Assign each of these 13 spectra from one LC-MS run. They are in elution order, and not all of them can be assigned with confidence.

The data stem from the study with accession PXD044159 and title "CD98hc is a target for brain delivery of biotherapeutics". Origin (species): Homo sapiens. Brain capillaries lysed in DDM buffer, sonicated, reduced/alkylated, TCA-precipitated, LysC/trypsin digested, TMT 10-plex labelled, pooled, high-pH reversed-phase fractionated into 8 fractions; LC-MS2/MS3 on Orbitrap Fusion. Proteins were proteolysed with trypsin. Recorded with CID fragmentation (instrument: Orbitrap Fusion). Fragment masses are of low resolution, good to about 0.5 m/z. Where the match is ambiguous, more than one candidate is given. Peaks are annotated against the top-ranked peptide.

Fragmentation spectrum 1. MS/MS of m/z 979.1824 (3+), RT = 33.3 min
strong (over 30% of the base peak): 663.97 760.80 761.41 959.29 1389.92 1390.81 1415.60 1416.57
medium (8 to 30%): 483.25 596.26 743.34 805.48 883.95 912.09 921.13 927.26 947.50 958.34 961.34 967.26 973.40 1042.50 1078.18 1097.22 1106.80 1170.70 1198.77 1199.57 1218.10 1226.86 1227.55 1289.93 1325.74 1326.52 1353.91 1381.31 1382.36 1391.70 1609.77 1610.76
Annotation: 596.26 y6, 1415.60 y15, 1078.18 y20++, 1106.80 y21++, 1198.77 y23++, 1227.55 y24++, 483.25 b3, 760.80 b12++, 912.09 b16++, 743.34 b20+++, 1381.31 b26++, 1218.10 y24-H2O++, 883.95 b15++ or y26+++, 1170.70 y12 or b21++, 1416.57 y15 M+1
Shortlist:
* (tmt)-GPVGPSGPP(ox)GK(tmt)DGTSGHP(ox)GPIGPP(ox)GPR | doubtful, 25%
Precursor neutral mass: 2934.525 Da

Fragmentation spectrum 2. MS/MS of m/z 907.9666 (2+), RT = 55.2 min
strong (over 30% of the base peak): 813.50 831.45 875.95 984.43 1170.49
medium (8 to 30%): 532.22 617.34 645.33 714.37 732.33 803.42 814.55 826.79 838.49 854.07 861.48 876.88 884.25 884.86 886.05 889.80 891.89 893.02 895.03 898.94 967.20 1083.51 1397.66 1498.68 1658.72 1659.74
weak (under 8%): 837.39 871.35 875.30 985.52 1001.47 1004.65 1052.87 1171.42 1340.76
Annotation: no assignments
Shortlist: no reliable match
Precursor neutral mass: 1813.919 Da

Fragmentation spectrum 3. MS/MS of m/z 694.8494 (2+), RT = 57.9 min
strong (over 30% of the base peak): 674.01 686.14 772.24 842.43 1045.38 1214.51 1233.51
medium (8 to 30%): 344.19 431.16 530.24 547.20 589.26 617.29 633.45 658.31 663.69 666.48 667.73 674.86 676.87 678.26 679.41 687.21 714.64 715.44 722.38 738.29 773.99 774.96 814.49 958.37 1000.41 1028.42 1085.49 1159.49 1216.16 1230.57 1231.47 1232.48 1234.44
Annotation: 547.20 y4, 772.24 y7, 958.37 y8, 1045.38 y9, 344.19 b1, 431.16 b2, 617.29 b3, 842.43 b6, 1028.42 b7, 1085.49 b8, 1214.51 b9, 530.24 y4-NH3, 589.26 a3, 1000.41 a7, 686.14 precursor-H2O++
Shortlist:
* (tmt)-NSWGPAWGER | confident, 99%
Modified residues: a TMT 6/10/11-plex tag on the N-terminus | Precursor neutral mass: 1387.684 Da

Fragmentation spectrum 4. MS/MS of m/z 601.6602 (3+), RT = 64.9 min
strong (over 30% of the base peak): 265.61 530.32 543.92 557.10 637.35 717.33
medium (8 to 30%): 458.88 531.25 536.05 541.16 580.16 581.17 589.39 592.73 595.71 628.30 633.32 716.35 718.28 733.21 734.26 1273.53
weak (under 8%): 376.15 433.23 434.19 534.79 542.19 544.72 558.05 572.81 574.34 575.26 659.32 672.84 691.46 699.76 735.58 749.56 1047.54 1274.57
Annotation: 376.15 y1, 433.23 y2, 530.32 y3, 265.61 y3++, 659.32 y4, 716.35 y5, 458.88 y7++, 543.92 y9++, 434.19 b2, 717.33 b5, 572.81 b10++, 1273.53 b11, 637.35 b11++, 534.79 y9-H2O++, 628.30 b11-H2O++, 595.71 precursor-H2O+++, 531.25 y3 M+1, 718.28 b5 M+1, 1274.57 b11 M+1
Shortlist:
* (tmt)-GFP(ox)GLP(ox)GP(ox)SGEPGK(tmt) | leaning, 65%
Precursor neutral mass: 1801.959 Da

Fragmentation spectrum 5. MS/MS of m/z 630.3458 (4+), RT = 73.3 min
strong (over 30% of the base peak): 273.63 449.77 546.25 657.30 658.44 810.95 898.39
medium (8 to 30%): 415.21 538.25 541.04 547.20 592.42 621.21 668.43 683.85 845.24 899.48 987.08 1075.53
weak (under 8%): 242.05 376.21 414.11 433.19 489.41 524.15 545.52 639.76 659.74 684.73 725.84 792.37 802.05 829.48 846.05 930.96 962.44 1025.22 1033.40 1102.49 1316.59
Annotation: 376.21 y1, 433.19 y2, 546.25 y3, 273.63 y3++, 829.48 y6, 592.42 y10++, 621.21 y11++, 725.84 y13++, 810.95 y15++, 657.30 b5, 414.11 b7++, 898.39 b8, 449.77 b8++, 639.76 b12++, 845.24 b17++, 987.08 b20++, 415.21 y2-H2O or y6++, 668.43 b13++ or y12-H2O++, 547.20 y3 M+1
Shortlist:
* (tmt)-GSP(ox)GIP(ox)GAP(ox)GPIGPP(ox)GSP(ox)GLP(ox)GK(tmt) | leaning, 70%
Precursor neutral mass: 2517.354 Da

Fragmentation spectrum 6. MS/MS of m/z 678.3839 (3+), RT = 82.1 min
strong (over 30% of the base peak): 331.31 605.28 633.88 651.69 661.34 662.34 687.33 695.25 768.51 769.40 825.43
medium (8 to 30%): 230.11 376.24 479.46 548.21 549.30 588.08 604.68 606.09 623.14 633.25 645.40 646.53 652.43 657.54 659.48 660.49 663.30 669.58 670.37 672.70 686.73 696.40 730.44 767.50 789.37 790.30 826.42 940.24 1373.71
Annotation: 376.24 y1, 548.21 y3, 661.34 y4, 331.31 y4++, 789.37 y6, 479.46 y8++, 605.28 y11++, 633.25 y12++, 768.51 b6, 825.43 b7, 623.14 b12++, 651.69 b13++, 687.33 b14++, 672.70 precursor-H2O+++, 662.34 y4 M+1
Shortlist:
* (tmt)-GLTGPIGPPGPAGAP(ox)GDK(tmt) | tentative, 40%
Precursor neutral mass: 2032.130 Da

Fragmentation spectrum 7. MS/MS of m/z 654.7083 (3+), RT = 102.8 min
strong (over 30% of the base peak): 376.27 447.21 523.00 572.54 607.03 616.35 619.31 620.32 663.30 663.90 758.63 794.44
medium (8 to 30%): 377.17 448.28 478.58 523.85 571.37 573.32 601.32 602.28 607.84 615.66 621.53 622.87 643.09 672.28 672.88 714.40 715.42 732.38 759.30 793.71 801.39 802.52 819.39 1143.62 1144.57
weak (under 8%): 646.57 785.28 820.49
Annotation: 376.27 y1, 447.21 y2, 619.31 y4, 732.38 y5, 819.39 y6, 571.37 b3, 523.00 b8++, 1143.62 b9, 572.54 b9++, 615.66 b10++, 672.28 b11++, 758.63 b13++, 601.32 y4-H2O, 714.40 y5-H2O, 801.39 y6-H2O, 607.03 b10-H2O++, 663.30 b11-H2O++, 377.17 y1 M+1, 448.28 y2 M+1, 620.32 y4 M+1, 715.42 y5-H2O M+1, 802.52 y6-H2O M+1, 820.49 y6 M+1
Shortlist:
* (tmt)-VNQPASFAVSLN(deam)GAK(tmt) | fairly confident, 85%
Modified residues: a TMT 6/10/11-plex tag on the N-terminus, deamidation on N12 and a TMT 6/10/11-plex tag on K15 | Precursor neutral mass: 1961.103 Da

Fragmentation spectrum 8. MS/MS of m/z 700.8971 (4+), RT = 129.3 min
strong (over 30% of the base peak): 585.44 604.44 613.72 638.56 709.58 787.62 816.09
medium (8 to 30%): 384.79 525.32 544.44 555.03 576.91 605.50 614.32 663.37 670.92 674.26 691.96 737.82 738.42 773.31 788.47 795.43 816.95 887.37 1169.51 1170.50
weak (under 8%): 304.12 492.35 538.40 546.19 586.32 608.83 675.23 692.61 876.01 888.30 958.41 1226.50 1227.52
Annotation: 304.12 y2, 546.19 y4, 674.26 y5, 773.31 y6, 887.37 y7, 958.41 y8, 1169.51 y10, 585.44 y10++, 1226.50 y11, 613.72 y11++, 663.37 y12++, 691.96 y13++, 384.79 b5++, 555.03 b8++, 604.44 b9++, 709.58 b11++, 737.82 b12++, 787.62 b13++, 816.09 b14++, 675.23 y5 M+1, 888.30 y7 M+1, 1170.50 y10 M+1, 1227.52 y11 M+1
Shortlist:
* (tmt)-RLPGDIQVVPIGVGPNANVQELER with an M+1 precursor | fairly confident, 90%
Modified residues: a TMT 6/10/11-plex tag on the N-terminus | Precursor neutral mass: 2799.559 Da (M+1 peak)

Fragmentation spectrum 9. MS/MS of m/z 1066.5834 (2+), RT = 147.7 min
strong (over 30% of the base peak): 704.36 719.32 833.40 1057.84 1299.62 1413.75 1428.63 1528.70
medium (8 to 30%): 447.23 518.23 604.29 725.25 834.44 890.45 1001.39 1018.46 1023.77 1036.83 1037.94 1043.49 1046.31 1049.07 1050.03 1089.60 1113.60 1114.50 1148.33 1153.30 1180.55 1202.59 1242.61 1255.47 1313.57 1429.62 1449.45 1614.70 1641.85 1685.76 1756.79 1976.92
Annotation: 447.23 y2, 518.23 y3, 704.36 y4, 890.45 y6, 1018.46 y7, 1089.60 y8, 1202.59 y9, 1299.62 y10, 1413.75 y11, 1528.70 y12, 1641.85 y13, 604.29 b3, 719.32 b4, 833.40 b5, 1043.49 b7, 1114.50 b8, 1242.61 b9, 1313.57 b10, 1428.63 b11, 1614.70 b12, 1685.76 b13, 1756.79 b14, 1001.39 y7-NH3, 1057.84 precursor-H2O++, 834.44 b5 M+1, 1429.62 b11 M+1
Shortlist:
* (tmt)-NFIN(deam)NPLAQADWAAK(tmt) | fairly confident, 90%
* (tmt)-NFINN(deam)PLAQADWAAK(tmt) | doubtful, 5%
Modified residues: a TMT 6/10/11-plex tag on the N-terminus, deamidation on N4 and a TMT 6/10/11-plex tag on K15 | Precursor neutral mass: 2131.152 Da

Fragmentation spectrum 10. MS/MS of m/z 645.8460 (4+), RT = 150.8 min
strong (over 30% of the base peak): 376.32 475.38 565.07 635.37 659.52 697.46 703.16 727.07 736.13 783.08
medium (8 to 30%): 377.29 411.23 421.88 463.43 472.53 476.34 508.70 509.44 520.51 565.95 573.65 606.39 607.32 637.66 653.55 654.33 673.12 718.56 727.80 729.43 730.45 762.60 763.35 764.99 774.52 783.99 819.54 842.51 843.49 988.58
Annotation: 376.32 y1, 475.38 y2, 606.39 y3, 727.07 y10++, 762.60 y11++, 819.54 y12++, 729.43 b5, 842.51 b6, 565.07 b9++, 783.08 b12++, 377.29 y1 M+1, 476.34 y2 M+1, 843.49 b6 M+1
Shortlist:
* (tmt)-LSVAEITNAC(cam)FEPANQMVK(tmt) | confident, 99%
Modified residues: a TMT 6/10/11-plex tag on the N-terminus, carbamidomethylation on C10 and a TMT 6/10/11-plex tag on K19 | Precursor neutral mass: 2579.355 Da

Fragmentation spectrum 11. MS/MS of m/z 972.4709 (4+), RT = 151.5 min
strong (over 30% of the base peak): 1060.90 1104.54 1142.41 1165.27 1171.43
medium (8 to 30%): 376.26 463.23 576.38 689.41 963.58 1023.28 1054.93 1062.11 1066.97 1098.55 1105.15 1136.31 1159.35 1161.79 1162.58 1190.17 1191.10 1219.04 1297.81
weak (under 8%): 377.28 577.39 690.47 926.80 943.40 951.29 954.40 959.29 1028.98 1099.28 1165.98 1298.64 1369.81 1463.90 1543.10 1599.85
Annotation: 376.26 y1, 463.23 y2, 576.38 y3, 689.41 y4, 1105.15 b16++, 1161.79 b17++, 1190.17 b18++, 1297.81 b21++, 1369.81 b23++, 1463.90 b25++, 1543.10 b27++, 377.28 y1 M+1, 577.39 y3 M+1, 690.47 y4 M+1
Shortlist:
* (tmt)-EC(cam)ENC(cam)DC(cam)LQGFQLTHSLGGGTGSGMGTLLISK(tmt) with an M+1 precursor | doubtful, 30%
* (tmt)-EC(cam)EN(deam)C(cam)DC(cam)LQGFQLTHSLGGGTGSGMGTLLISK(tmt) | doubtful, 20%
* (tmt)-EC(cam)ENC(cam)DC(cam)LQ(deam)GFQLTHSLGGGTGSGMGTLLISK(tmt) | doubtful, 15%
* (tmt)-EC(cam)ENC(cam)DC(cam)LQGFQ(deam)LTHSLGGGTGSGMGTLLISK(tmt) | doubtful, 15%
Precursor neutral mass: 3885.854 Da (M+1 peak)

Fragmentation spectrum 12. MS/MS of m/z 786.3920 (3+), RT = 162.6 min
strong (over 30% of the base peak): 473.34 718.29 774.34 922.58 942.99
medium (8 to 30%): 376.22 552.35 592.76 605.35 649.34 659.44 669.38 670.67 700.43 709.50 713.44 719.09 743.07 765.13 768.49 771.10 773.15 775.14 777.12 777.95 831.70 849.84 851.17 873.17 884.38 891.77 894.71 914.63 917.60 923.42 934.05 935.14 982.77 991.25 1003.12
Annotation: 376.22 y1, 473.34 y2, 659.44 y4, 774.34 y5, 552.35 b4, 922.58 b7, 743.07 b12++, 849.84 b14++, 942.99 b16++, 934.05 b16-H2O++, 718.29 y11++ or b6-H2O, 775.14 y5 M+1, 923.42 b7 M+1
Shortlist:
* HWLDSPWPGFFNVDGEPK(tmt) | fairly confident, 90%
Modified residues: a TMT 6/10/11-plex tag on K18 | Precursor neutral mass: 2356.154 Da

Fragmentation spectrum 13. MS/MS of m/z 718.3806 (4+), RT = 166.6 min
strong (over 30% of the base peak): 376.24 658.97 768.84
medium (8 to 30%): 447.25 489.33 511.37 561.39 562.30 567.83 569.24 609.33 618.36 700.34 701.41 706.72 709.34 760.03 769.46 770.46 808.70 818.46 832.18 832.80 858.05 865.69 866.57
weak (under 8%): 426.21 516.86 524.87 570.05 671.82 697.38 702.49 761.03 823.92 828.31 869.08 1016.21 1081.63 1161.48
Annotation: 376.24 y1, 447.25 y2, 562.30 y3, 709.34 y4, 768.84 y11++, 818.46 y12++, 869.08 y13++, 511.37 b7++, 567.83 b8++, 618.36 b9++, 1016.21 b16++, 1081.63 b17++, 760.03 y11-H2O++, 658.97 b10-H2O++
Shortlist:
* (tmt)-GSQ(deam)QYRALTVPELTQQMFDAK(tmt) | tentative, 40%
* (tmt)-GSQQ(deam)YRALTVPELTQQMFDAK(tmt) | tentative, 40%
* (tmt)-GSQQYR(cit)ALTVPELTQQMFDAK(tmt) | doubtful, 15%
Precursor neutral mass: 2869.493 Da